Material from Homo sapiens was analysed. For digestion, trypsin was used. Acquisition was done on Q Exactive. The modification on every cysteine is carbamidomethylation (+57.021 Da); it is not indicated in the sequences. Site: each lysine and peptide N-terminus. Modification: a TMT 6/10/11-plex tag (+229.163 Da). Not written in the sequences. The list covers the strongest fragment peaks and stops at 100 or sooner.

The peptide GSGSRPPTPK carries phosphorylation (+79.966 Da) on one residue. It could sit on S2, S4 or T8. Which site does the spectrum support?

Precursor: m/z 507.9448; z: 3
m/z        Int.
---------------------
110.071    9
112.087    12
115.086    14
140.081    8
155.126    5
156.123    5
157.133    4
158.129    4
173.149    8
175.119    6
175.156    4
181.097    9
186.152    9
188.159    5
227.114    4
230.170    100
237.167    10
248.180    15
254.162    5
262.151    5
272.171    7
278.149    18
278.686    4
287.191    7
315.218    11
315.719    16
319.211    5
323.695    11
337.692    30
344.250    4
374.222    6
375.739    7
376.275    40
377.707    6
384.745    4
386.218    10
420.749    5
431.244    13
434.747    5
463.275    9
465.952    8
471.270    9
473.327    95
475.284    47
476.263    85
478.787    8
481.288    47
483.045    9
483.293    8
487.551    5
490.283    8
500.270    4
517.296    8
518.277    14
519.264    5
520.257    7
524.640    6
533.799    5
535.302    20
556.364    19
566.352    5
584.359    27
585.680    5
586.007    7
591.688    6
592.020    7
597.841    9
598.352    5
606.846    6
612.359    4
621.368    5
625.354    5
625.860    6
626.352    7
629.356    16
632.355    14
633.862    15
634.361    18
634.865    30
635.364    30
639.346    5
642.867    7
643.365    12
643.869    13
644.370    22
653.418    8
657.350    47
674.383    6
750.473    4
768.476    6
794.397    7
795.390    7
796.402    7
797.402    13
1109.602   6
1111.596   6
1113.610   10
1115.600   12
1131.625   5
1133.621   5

T8 fits b5++ at 337.692, b6++ at 386.218 and b4+ at 518.277; the alternative, S4, fails to. With the modification on T8 there is a fit to b5++ at 337.692, b3+ at 431.244 and b4+ at 518.277; with it on S2 there is not. The site is T8, that is, GSGSRPPT(+79.97)PK.

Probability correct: 0.99
Interpreted peaks: 112.087 (Imm-R-NH3); 230.170 (cleaved tag); 237.167 (y2++); 278.686 (y3-H3PO4++); 287.191 (b1+); 337.692 (b5++); 374.222 (b2+); 375.739 (y5-H3PO4++); 376.275 (y1+); 377.707 (b6-NH3++); 386.218 (b6++); 431.244 (b3+); 434.747 (b7++); 473.327 (y2+); 475.284 (precursor-H3PO4+++); 476.263 (b8-H3PO4++); 490.283 (a4+); 500.270 (b4-H2O+); 518.277 (b4+); 556.364 (y3-H3PO4+); 653.418 (y4-H3PO4+); 657.350 (b5-NH3+); 674.383 (b5+); 750.473 (y5-H3PO4+)